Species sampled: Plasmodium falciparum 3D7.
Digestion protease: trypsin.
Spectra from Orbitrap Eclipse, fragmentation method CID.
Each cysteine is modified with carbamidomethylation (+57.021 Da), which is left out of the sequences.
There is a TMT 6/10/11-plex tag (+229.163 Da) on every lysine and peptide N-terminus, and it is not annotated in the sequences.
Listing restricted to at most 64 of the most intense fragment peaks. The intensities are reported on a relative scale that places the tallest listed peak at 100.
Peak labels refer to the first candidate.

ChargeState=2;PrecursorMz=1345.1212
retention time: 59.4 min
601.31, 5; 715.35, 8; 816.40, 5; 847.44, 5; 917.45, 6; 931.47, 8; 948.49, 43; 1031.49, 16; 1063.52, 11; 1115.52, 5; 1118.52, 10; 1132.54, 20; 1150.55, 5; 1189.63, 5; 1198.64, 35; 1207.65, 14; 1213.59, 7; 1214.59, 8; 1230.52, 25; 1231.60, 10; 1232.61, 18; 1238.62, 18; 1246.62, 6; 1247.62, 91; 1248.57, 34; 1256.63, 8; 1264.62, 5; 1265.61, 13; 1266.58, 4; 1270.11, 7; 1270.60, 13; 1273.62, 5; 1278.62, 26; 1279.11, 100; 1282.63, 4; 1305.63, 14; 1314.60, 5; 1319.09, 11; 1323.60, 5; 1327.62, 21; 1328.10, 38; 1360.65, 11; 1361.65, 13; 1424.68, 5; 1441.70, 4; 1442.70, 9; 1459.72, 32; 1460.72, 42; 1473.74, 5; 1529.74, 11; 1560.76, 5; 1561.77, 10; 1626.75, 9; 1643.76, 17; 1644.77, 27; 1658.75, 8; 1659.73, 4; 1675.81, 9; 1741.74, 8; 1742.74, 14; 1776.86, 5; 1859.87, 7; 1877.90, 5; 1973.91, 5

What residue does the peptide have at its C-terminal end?
The residue is lysine (K).

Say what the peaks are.
- 847.44: y5
- 948.49: y6
- 1063.52: y7
- 1230.52: y8
- 1658.75: y12
- 601.31: b3
- 715.35: b4
- 816.40: b5
- 917.45: b6
- 1031.49: b7
- 1118.52: b8
- 1231.60: b9
- 1459.72: b11
- 1741.74: b13
- 931.47: y6-NH3
- 1132.54: y8-H3PO4
- 1360.65: y10-H3PO4
- 1473.74: y11-H3PO4
- 1560.76: y12-H3PO4
- 1213.59: b9-H2O
- 1214.59: b9-NH3
- 1441.70: b11-H2O
- 1442.70: b11-NH3
- 1643.76: b13-H3PO4
- 1361.65: y10-H3PO4 M+1
- 1460.72: b11 M+1
- 1644.77: b13-H3PO4 M+1
- 1742.74: b13 M+1

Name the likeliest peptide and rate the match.
1) EQNNTTNSLIDS[Phospho]DTNNNEK (99%)

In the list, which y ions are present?
y5, y6, y7, y8 and y12.

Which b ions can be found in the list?
b3, b4, b5, b6, b7, b8, b9, b11 and b13.

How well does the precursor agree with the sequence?
Against the calculated m/z of 1345.1214, the error is -0.1 ppm.

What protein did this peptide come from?
Ubiquitin carboxyl-terminal hydrolase, putative (PF3D7_0726500, Q8IBJ1), residues 578 to 596.